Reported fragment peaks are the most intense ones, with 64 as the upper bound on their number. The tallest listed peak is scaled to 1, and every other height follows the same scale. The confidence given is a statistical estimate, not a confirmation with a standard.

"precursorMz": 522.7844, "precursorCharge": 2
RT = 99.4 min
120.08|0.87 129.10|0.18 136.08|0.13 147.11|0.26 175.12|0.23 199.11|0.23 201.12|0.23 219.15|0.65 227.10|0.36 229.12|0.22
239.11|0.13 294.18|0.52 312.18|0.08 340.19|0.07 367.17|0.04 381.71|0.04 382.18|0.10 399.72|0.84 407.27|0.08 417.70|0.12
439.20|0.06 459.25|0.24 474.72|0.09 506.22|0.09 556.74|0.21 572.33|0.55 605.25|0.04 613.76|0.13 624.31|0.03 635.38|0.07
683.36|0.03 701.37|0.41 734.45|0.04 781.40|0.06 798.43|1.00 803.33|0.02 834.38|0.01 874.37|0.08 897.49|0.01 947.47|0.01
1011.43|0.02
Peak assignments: y1 +R (175.12), y2 +H (312.18), y3 +F (459.25), y4 +I (572.33), y5 +E (701.37), y6 +P (798.43), y6++ (399.72), y7 +V (897.49), y5-H2O (683.36), y6-NH3 (781.40), a2 (219.15), internal PE-CO (199.11), internal PE (227.10), internal PEI (340.19), internal PEIFH (624.31), F immonium (120.08)
Best candidate: FVPEIFHR (99%)
PTMs: none | Molecular formula: C51H73N13O11 | Monoisotopic mass: 1043.5553 Da | Backbone bonds with an ion: 7 of 7 | From protein: DNA topoisomerase 3-alpha (TOP3A, Q13472) | Protein positions: 262-269 | Species: Homo sapiens | Observed mass: 1043.554 Da | Cleavage: one end was not made by the enzyme

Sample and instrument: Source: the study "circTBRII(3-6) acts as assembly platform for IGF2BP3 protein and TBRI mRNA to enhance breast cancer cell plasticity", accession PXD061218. The sample was sourced from Homo sapiens. Recorded for this sample: strain: MDA-MB-231; material: cell lysate; extract: RNA pull-down with biotinylated antisense probe, on-bead tryptic digest. The protease here was trypsin. Run on Orbitrap Exploris 480, fragmented with HCD.